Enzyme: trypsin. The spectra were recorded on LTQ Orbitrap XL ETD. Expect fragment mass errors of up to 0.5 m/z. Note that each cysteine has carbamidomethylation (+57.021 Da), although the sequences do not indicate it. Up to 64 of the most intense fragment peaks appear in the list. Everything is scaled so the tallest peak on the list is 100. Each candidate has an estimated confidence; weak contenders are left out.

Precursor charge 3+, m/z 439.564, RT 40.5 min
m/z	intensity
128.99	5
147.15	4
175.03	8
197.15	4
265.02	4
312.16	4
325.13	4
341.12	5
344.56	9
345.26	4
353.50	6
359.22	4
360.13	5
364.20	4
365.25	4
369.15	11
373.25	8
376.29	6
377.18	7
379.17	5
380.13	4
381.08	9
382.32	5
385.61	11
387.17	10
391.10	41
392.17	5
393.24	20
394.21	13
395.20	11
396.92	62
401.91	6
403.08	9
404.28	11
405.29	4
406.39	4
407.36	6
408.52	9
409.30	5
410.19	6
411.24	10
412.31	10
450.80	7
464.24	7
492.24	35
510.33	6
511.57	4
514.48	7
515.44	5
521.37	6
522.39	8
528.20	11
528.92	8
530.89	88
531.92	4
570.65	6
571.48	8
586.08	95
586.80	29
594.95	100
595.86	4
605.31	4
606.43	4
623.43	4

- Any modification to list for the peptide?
  None.

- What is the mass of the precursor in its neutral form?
  1315.670 Da [(m/z − 1.00728) × 3].

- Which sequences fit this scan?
    GAQCNYLHIIK (secure)

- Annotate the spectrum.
  594.95 = y9(2+), 586.08 = b10(2+), 530.89 = y8(2+), 396.92 = y9(3+), 492.24 = y4-H2O, 404.28 = b7(2+), 373.25 = y3, 510.33 = y4, 147.15 = y1, 623.43 = y5

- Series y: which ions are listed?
  y1, y3, y4, y5, y8 and y9.

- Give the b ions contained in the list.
  b7 and b10.

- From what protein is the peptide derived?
  U2 splicing auxiliary factor (TCDM_09941, V5D4H1), residues 154 to 164.